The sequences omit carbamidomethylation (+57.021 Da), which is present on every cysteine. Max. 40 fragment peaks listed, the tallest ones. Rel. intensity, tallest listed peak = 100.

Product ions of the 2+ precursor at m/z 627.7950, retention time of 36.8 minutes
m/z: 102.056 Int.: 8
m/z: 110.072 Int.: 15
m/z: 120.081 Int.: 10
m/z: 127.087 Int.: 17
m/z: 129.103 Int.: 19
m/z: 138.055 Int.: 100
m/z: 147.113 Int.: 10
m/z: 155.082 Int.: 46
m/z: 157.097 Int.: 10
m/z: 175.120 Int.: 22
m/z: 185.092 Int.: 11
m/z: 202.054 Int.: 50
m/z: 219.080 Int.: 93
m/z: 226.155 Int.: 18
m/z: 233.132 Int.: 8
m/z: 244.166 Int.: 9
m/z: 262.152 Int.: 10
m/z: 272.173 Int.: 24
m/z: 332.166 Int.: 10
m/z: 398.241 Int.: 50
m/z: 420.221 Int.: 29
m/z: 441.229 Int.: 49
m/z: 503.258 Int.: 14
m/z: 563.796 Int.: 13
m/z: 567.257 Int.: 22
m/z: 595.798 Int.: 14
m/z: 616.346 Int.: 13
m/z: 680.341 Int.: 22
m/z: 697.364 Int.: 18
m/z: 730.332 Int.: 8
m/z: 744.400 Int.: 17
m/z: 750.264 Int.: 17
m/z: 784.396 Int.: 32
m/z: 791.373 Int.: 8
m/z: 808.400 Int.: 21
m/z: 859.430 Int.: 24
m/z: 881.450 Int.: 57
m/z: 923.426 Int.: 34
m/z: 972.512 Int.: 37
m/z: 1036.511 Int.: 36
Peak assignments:
mz,ion
175.12,y1 +R
262.15,y2 +S
420.22,y4 +GT
567.26,y5 +M(ox)
680.34,y6 +L
808.40,y7 +Q
923.43,y8 +D
1036.51,y9 +L
219.08,b2 +AM(ox)
332.17,b3 +L
503.26,y5-CH4SO
616.35,y6-CH4SO
744.40,y7-CH4SO
791.37,y7-NH3
859.43,y8-CH4SO
972.51,y9-CH4SO
155.08,b2-CH4SO
595.80,prec-CH4SO^2+
Candidate peptides:
  AM(ox)LDQLM(ox)GTSR	near certain, 99%
Mods: oxidation on M2 and oxidation on M7; Chemical formula: C49H87N15O19S2; Share of listed intensity explained: 46%; Cleavages seen: 8 of 10; Species: Homo sapiens; Residues whose order the peaks leave open: A1-M2, G8-T9
Apparently also in the isolation window: M(ox)EEESGAPGVPSGNGAPGPK, charge 3, m/z 628.62; its peaks: y1 147.11, y2 244.17, y4 398.24, y8 697.36, b7 750.26, y9 784.40, y10 881.45

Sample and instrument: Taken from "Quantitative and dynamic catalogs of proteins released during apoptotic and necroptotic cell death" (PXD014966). Species: Homo sapiens. The sample: time: 7 h; method: label-free. The sample was digested using trypsin. Fragmentation type: HCD.